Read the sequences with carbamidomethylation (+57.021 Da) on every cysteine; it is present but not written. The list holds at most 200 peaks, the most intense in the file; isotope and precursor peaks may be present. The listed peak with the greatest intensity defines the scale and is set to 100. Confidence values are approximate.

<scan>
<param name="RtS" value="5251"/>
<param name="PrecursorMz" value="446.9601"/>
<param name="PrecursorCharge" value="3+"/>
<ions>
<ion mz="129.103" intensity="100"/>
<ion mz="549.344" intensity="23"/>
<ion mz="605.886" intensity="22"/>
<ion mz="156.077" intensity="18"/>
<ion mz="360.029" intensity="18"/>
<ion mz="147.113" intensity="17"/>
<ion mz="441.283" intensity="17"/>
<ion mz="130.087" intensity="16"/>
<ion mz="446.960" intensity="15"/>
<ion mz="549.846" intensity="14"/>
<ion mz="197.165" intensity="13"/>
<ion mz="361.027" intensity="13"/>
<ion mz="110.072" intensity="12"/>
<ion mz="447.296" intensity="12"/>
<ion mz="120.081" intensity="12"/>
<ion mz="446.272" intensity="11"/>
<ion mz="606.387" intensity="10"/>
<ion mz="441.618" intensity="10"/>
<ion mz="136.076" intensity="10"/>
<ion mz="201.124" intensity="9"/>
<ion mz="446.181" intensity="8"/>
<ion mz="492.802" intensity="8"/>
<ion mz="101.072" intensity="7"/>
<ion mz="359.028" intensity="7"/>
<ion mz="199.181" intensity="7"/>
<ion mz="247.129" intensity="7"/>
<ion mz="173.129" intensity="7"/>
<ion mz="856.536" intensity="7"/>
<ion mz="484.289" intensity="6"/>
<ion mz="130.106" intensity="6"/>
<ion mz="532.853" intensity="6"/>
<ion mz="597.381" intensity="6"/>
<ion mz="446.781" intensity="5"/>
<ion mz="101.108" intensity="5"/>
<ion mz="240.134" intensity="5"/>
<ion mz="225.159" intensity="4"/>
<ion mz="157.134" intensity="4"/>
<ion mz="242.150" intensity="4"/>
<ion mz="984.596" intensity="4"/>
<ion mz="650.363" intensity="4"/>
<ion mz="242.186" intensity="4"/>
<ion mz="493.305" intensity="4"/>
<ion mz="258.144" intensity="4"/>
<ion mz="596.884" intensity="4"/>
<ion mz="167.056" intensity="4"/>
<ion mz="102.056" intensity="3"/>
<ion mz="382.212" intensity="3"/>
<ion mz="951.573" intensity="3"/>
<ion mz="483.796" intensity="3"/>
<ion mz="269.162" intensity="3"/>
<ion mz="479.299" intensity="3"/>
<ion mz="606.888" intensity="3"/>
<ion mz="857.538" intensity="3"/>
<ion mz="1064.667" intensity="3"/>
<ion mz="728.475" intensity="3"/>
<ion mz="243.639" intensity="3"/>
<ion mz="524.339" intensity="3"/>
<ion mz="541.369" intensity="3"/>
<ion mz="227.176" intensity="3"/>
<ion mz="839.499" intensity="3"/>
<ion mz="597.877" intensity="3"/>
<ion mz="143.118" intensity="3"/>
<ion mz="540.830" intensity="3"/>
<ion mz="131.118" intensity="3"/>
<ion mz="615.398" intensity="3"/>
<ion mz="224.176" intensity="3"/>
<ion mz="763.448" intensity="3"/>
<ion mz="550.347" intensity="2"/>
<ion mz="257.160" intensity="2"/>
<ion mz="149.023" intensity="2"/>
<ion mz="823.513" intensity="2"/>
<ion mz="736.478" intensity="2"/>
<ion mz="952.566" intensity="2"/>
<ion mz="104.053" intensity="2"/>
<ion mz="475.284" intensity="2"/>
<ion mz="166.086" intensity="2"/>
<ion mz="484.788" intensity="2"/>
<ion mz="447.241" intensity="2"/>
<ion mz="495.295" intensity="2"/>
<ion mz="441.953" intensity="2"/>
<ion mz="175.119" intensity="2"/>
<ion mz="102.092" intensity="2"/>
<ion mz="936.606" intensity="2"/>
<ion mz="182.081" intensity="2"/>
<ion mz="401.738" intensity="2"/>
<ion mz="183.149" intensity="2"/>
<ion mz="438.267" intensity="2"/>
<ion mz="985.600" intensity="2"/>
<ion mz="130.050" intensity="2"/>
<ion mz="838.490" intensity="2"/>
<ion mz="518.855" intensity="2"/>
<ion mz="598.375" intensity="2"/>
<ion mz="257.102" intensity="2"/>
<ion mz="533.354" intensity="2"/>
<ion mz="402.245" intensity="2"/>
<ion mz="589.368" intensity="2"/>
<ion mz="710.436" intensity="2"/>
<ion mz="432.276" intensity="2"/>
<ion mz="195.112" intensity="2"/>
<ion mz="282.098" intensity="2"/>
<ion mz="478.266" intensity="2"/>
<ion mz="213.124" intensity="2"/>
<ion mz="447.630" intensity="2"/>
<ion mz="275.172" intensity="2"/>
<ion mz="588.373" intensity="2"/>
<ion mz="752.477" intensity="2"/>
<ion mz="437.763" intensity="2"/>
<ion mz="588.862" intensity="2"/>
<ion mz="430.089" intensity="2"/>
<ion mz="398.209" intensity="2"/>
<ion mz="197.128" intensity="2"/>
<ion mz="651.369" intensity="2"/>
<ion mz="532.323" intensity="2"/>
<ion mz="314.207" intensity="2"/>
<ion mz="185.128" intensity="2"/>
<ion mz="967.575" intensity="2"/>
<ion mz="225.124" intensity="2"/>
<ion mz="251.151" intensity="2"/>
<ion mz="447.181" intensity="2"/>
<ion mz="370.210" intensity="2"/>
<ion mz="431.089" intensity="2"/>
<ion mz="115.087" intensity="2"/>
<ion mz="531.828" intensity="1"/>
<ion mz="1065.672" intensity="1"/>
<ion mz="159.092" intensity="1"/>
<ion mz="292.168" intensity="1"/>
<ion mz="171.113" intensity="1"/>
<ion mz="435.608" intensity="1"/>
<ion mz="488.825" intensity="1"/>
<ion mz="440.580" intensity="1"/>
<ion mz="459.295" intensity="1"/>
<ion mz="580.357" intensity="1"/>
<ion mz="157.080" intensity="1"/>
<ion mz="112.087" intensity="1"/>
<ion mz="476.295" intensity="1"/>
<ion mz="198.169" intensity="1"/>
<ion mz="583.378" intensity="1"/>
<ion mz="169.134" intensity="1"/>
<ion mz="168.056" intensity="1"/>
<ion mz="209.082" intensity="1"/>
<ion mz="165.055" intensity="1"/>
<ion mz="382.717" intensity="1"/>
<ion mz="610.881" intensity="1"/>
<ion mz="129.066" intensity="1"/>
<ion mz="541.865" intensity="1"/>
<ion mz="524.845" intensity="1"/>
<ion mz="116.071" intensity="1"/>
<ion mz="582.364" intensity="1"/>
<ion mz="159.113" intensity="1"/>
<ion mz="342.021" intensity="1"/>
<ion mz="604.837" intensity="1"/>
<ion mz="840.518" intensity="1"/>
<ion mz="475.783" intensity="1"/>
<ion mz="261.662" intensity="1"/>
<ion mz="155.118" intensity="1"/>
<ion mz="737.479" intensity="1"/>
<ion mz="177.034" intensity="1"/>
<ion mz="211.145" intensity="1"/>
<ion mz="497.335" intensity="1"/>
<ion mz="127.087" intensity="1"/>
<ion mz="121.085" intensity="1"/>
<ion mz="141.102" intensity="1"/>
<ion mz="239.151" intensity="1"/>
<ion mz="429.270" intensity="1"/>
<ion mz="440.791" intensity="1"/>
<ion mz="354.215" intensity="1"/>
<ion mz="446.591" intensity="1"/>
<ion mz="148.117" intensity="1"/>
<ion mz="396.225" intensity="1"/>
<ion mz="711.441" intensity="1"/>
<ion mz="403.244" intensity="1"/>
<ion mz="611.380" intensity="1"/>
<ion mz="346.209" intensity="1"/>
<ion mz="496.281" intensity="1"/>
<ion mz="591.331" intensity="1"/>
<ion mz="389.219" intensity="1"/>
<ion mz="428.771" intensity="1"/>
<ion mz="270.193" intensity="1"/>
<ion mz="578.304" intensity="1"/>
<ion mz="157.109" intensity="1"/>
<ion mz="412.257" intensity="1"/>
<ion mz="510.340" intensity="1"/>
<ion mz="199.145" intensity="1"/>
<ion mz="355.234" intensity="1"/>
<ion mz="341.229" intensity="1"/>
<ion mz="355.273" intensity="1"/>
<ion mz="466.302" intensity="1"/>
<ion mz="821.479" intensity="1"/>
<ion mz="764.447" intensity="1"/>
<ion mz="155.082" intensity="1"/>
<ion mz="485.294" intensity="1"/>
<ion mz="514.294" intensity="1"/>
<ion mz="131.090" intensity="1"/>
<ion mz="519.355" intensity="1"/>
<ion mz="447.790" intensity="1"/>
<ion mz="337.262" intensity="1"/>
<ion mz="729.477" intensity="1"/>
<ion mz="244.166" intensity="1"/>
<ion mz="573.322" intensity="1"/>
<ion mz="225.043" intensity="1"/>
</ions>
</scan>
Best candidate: KLLQQIRLAQK
Estimated confidence: firm, 99%
Modified residues: none
Formula: C60H111N19O15
Theoretical neutral mass: 1337.8507 Da
From protein: Uncharacterized protein C11orf98 (C11orf98, E9PRG8)
Fragment annotation: 129.103 y1-H2O, 549.344 y9 2+, 605.886 y10 2+, 147.113 y1, 441.283 parent-NH3 3+, 130.087 y1-NH3, 446.960 parent 3+, 549.846 y9 2+ 13C, 447.296 parent 3+ 13C, 606.387 y10 2+ 13C, 441.618 parent-NH3 3+ 13C, 492.802 y8 2+, 101.072 immonium Q, 856.536 y7, 484.289 y8-NH3 2+, 130.106 y1-H2O 13C, 532.853 b9 2+, 101.108 a1, 225.159 b2-NH3, 984.596 y8, 242.186 b2, 493.305 y8 2+ 13C, 258.144 y2-NH3, 596.884 b10 2+, 606.888 y10 2+ 13C2, 857.538 y7 13C, 728.475 y6, 524.339 b9-NH3 2+, 540.830 y9-NH3 2+, 615.398 y5, 224.176 b2-H2O, 550.347 y9 2+ 13C2, 257.160 y2-H2O, 484.788 y8-NH3 2+ 13C, 441.953 parent-NH3 3+ 13C2, 985.600 y8 13C, 533.354 b9 2+ 13C, 432.276 b7-NH3 2+, 447.630 parent 3+ 13C2, 275.172 y2, 588.373 b10-NH3 2+, 967.575 y8-NH3, 370.210 LQQ internal, 488.825 b8-NH3 2+, 459.295 y4, 112.087 immonium R-NH3, 169.134 b3-H2O 2+, 524.845 b9-NH3 2+ 13C, 497.335 b8 2+, 429.270 y7 2+ 13C, 440.791 b7 2+, 148.117 y1 13C, 346.209 y3, 428.771 y7 2+, 355.234 LLQ internal, 341.229 RLA internal, 355.273 b3, 466.302 b4-NH3, 485.294 y8-NH3 2+ 13C2, 131.090 y1-NH3 13C, 337.262 b3-H2O, 729.477 y6 13C

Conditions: The biological material was derived from Homo sapiens. Sample conditions: material: glioblastoma cell line cells. The fragmentation method was HCD.